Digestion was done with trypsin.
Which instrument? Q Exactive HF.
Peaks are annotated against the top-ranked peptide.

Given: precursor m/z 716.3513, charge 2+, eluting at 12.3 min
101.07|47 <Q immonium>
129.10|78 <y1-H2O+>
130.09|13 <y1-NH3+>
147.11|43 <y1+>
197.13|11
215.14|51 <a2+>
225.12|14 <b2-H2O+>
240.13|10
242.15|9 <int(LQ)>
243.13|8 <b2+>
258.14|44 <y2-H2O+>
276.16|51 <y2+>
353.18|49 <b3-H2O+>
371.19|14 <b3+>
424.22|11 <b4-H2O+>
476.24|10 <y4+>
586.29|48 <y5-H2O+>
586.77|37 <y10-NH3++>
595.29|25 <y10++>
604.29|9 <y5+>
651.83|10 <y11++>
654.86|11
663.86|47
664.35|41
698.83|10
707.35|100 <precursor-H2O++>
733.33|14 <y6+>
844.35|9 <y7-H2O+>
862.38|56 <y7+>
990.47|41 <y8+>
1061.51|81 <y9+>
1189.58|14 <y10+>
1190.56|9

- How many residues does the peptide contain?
  Its length is 12 residues.

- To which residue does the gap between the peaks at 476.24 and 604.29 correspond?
  A difference of 128.05 is observed; it matches glutamine (Q), residue mass 128.06.

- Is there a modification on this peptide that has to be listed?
  No, none.

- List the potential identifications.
  1) ELQAKEEQAEEK [confident]

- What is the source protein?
  Myosin heavy chain, non-muscle (A0A7M7PWB7), residues 1590 to 1601 (not unique: other genes encoding it, 3).